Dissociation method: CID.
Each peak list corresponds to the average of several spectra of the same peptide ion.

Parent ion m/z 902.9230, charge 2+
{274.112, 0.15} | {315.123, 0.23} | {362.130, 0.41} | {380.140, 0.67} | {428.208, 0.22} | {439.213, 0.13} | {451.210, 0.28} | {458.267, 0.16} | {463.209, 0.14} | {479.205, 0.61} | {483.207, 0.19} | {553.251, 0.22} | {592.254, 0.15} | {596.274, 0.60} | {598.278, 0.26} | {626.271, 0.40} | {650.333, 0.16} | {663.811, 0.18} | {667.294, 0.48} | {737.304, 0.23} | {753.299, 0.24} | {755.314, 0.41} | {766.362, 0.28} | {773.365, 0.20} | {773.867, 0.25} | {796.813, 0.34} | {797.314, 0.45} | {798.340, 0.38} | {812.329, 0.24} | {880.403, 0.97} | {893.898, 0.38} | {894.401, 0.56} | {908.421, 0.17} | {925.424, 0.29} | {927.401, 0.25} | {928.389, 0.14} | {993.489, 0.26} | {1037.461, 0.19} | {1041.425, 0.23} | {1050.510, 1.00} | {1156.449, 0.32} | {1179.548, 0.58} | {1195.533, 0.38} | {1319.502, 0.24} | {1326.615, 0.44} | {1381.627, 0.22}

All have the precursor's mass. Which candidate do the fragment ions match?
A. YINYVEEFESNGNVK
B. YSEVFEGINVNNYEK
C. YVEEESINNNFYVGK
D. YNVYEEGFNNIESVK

Option B: YSEVFEGINVNNYEK.

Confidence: almost certain, 99%
Fragment assignments:
b3-H2O	362.130
b3	380.140
y3	439.213
a4	451.210
internal SEVF	463.209
b4	479.205
y4	553.251
a5	598.278
b5	626.271
y11²⁺	663.811
y5	667.294
b6-H2O	737.304
b6	755.314
y6	766.362
b7	812.329
y7	880.403
parent-H2O²⁺	893.898
parent-NH3²⁺	894.401
b8	925.424
y8	993.489
y9	1050.510
y10	1179.548
y11	1326.615